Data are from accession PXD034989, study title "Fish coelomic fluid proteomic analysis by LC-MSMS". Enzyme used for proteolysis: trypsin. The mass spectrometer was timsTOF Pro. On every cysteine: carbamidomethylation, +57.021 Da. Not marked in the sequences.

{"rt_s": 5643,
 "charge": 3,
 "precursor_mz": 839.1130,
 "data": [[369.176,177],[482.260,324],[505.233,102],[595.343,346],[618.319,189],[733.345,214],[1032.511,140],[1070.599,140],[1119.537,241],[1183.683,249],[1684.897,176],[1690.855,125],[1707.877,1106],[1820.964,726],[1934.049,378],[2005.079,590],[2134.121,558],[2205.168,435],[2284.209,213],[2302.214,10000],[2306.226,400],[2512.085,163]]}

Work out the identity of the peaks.
| m/z | ion |
|---|---|
| 505.233 | y4 |
| 618.319 | y5 +L |
| 733.345 | y6 +D |
| 1032.511 | y8 +WL |
| 1119.537 | y9 +S |
| 1707.877 | y14 |
| 1820.964 | y15 +L |
| 1934.049 | y16 +L |
| 2005.079 | y17 +A |
| 2134.121 | y18 +E |
| 2205.168 | y19 +A |
| 2302.214 | y20 +P |
| 1690.855 | y14-NH3 |
| 2284.209 | y20-H2O |
| 369.176 | int(PAEA) |
| 482.260 | int(PAEAL) |
| 595.343 | int(PAEALL) |

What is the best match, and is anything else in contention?
NVPAEALLPLQHLSWLDLSENR
Assignment confidence: secure, 99%